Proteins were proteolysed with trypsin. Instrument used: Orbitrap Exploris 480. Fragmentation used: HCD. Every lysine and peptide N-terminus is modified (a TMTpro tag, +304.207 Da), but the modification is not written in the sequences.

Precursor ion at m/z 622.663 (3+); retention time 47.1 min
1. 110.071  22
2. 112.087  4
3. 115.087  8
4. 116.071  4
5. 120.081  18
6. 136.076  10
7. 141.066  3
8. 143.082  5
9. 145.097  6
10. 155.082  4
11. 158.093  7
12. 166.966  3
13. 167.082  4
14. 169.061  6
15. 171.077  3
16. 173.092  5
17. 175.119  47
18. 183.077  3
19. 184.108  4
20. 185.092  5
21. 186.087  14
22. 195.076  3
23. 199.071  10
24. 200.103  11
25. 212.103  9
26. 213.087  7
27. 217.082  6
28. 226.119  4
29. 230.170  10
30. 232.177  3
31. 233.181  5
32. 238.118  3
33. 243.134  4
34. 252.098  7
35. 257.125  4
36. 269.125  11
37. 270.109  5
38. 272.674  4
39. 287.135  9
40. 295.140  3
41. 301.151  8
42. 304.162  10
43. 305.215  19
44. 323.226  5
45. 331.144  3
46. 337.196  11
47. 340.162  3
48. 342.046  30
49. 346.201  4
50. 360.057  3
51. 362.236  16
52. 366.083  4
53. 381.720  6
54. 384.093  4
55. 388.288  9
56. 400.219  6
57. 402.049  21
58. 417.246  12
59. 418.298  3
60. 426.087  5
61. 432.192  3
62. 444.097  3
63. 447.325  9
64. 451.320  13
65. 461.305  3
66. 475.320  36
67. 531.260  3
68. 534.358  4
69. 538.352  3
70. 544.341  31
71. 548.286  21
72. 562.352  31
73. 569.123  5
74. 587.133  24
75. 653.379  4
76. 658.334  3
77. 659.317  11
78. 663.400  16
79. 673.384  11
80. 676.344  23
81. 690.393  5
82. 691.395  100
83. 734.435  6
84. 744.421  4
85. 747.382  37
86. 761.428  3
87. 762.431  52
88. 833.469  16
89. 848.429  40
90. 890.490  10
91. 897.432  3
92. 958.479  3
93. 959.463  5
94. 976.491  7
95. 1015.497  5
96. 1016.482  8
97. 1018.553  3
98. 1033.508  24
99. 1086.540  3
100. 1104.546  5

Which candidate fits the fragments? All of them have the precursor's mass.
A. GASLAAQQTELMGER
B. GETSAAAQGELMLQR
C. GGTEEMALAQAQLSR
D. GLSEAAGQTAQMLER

GLSEAAGQTAQMLER (D). b and y ions matched: 3 for A, 2 for B, 2 for C and 18 for D.

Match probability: 0.99
Peak assignments: y1 = 175.12, y2 = 304.16, y3 = 417.25, y4 = 548.29, y5 = 676.34, y6 = 747.38, y7 = 848.43, y8 = 976.49, y9 = 1033.51, y10 = 1104.55, b1 = 362.24, b2 = 475.32, b3 = 562.35, b4 = 691.40, b5 = 762.43, b6 = 833.47, b7 = 890.49, b8 = 1018.55, y1-17 = 158.09, y2-17 = 287.14, y3-17 = 400.22, y4-17 = 531.26, y5-18 = 658.33, y5-17 = 659.32, y8-18 = 958.48, y8-17 = 959.46, y9-18 = 1015.50, y9-17 = 1016.48, y10-18 = 1086.54, b3-18 = 544.34, b4-18 = 673.38, b5-18 = 744.42, a2 = 447.33, a3 = 534.36, a4 = 663.40, a5 = 734.44, int AA-28 = 115.09, int AA = 143.08, int TA-28 = 145.10, int TA-18 = 155.08, int TA = 173.09, int GQ = 186.09, int SE-18 = 199.07, int AQ = 200.10, int SE = 217.08, int LE = 243.13, int AGQ = 257.13, int QTA = 301.15, int AQM = 331.14, int TAQM = 432.19, imm(R-17) = 112.09, intact tag = 305.22